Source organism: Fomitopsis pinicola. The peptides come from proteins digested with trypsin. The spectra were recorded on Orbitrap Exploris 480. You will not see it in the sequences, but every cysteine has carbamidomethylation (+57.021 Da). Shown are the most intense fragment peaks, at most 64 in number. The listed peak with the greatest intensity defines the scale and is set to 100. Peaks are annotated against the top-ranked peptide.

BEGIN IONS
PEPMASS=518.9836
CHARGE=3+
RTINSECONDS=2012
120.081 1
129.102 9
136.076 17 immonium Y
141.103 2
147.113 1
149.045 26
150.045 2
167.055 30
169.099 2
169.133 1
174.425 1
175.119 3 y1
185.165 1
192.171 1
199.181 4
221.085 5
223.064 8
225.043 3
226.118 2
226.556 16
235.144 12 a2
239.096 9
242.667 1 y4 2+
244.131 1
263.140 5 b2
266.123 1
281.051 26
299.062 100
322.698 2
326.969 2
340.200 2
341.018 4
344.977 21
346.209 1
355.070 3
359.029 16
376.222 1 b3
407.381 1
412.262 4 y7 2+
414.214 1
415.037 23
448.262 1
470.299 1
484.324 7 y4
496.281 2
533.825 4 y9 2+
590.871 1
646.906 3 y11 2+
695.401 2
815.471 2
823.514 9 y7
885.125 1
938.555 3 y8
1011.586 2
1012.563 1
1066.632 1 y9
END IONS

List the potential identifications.
  YVLIKDPNKPVLR (confident)

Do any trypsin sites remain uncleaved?
1 missed, following K5.